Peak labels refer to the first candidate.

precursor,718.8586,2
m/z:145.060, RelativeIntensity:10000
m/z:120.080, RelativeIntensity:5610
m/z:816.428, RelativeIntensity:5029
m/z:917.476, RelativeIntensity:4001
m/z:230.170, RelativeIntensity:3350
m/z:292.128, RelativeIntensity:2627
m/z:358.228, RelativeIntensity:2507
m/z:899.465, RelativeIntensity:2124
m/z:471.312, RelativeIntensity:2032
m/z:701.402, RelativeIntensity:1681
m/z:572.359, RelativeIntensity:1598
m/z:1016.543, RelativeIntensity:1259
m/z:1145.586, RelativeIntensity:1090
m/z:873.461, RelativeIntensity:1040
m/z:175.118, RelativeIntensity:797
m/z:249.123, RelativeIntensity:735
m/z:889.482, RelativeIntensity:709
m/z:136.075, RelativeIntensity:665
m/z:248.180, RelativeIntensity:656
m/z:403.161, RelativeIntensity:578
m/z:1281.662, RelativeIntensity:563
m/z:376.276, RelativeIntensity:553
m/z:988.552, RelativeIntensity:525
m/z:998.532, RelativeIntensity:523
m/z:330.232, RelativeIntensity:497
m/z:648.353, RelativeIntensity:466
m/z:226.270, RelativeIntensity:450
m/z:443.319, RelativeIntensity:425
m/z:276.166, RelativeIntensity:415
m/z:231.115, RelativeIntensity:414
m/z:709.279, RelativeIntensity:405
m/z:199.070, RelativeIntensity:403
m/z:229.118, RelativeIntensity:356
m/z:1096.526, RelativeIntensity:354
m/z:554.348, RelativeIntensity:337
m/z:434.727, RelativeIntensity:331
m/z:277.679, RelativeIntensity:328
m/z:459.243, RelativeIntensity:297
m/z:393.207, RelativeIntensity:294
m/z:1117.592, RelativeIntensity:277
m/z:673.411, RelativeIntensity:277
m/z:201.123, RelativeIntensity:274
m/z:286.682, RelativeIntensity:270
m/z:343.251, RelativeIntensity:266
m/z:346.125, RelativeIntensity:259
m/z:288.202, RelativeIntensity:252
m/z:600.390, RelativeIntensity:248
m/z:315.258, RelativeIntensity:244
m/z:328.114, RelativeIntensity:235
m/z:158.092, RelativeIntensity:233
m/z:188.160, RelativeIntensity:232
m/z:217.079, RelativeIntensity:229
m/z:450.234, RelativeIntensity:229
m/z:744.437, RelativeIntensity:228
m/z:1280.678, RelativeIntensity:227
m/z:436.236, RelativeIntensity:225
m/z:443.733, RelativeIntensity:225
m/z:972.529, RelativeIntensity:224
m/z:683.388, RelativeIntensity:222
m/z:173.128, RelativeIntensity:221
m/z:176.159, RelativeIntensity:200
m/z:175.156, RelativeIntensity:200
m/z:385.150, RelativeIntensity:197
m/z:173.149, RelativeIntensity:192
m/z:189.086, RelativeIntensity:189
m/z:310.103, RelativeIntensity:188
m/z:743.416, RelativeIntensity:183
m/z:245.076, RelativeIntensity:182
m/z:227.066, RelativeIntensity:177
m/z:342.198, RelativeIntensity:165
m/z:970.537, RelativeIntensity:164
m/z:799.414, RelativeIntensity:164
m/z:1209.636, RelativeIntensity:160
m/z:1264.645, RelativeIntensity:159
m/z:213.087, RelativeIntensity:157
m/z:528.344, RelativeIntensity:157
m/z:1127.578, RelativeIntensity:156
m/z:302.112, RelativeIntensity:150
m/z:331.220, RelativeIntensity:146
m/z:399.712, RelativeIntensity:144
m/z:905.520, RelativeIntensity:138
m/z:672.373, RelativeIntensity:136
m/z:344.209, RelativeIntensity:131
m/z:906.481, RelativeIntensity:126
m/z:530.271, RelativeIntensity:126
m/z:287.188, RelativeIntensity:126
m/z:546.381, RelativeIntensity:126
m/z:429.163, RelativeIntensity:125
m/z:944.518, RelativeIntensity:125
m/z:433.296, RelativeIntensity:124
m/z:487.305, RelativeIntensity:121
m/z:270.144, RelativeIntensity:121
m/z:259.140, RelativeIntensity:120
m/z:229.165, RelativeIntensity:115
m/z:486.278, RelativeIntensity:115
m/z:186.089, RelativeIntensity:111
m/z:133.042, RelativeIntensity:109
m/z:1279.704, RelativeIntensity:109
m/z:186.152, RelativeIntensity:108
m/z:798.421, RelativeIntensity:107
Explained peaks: y2 +GS(-h2o) (145.06); y3 +F (292.13); b1 +(tmt)-Q (358.23); b2 +I (471.31); b3 +T (572.36); b4 +E (701.40); b5 +D (816.43); b6 +T (917.48); b7 +V (1016.54); b8 +E (1145.59); y4-18 (403.16); b3-18 (554.35); b4-18 (683.39); b5-18 (798.42); b6-18 (899.47); b7-18 (998.53); b8-18 (1127.58); a1 (330.23); a2 (443.32); a4 (673.41); a6 (889.48); a7 (988.55); a8 (1117.59); internal-TV-28 (173.13); internal-TV (201.12); internal-ED-18 (227.07); internal-VE (229.12); internal-ED (245.08); internal-TED-18 (328.11); internal-TED (346.13); F immonium (120.08); whole tag (230.17)
Putative IDs: {"(tmt)-QITEDTVEFGS(-h2o)": "good, 85%", "another sequence or form": "speculative, 15%"}
Modified residues: a TMT 6/10/11-plex tag on the N-terminus and dehydration on S11 | Formula: C60[13C]4H98N13[15N]O23 | Calculated monoisotopic mass: 1435.7034 Da | Mass error: -0.5 ppm | Share of listed intensity explained: 74% | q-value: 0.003 | Protein match: ATP-binding cassette sub-family D member 3 (ABCD3, P28288) | Residues: 649-659

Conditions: Sampled organism(s): Homo sapiens. Experimental condition: strain: SaOS-2; material: osteosarcoma cells; tmt mix: MST4 overexpression and empty vector control, three replicates each. Enzyme: trypsin. Fragment spectra were generated by HCD and measured on Orbitrap Fusion.